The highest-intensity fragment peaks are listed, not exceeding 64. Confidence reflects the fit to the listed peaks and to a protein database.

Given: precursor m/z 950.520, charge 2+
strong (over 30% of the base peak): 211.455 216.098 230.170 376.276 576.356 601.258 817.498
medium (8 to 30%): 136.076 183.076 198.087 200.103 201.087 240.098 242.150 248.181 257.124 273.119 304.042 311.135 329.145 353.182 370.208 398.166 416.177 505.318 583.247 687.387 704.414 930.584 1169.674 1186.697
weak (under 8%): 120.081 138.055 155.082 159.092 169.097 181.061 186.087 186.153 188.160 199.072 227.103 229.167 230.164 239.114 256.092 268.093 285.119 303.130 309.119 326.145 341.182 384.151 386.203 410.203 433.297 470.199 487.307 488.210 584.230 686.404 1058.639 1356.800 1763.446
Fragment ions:
* 376.28 = y1
* 505.32 = y2
* 576.36 = y3
* 704.41 = y4
* 817.50 = y5
* 930.58 = y6
* 1058.64 = y7
* 1186.70 = y8
* 1356.80 = y10
* 201.09 = b2
* 329.15 = b3
* 416.18 = b4
* 601.26 = b6
* 487.31 = y2-H2O
* 686.40 = y4-H2O
* 687.39 = y4-NH3
* 1169.67 = y8-NH3
* 183.08 = b2-H2O
* 311.14 = b3-H2O
* 398.17 = b4-H2O
* 583.25 = b6-H2O
* 584.23 = b6-NH3
* 186.09 = QG internal
* 198.09 = SQ-H2O internal
* 200.10 = QA internal
* 216.10 = SQ internal
* 242.15 = IQ internal
* 257.12 = QQ internal
* 273.12 = SQG internal
* 285.12 = SQS-H2O internal
* 303.13 = SQS internal
* 370.21 = IQQ internal
* 386.20 = SQGI internal
* 230.17 = tag ion
Best hit: [+42.0106]-ASQSQGIQQLLQAEK[+229.1629] 0.99
Modified residues: acetylation on the N-terminus and a TMT 6/10/11-plex tag on K15; Calculated monoisotopic mass: 1899.0264 Da; Matched intensity: 76%; Protein match: V-type proton ATPase subunit G 1 (Atp6v1g1, Q9CR51); Position in protein: 2-16; Taxon: Mus musculus; Residues the ladder does not order: A1-S2

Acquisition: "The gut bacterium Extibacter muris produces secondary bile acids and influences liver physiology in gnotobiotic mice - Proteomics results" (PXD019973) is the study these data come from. Organism(s): Mus musculus. Sample details: material: liver. Protease: trypsin. These spectra were measured on Q Exactive HF.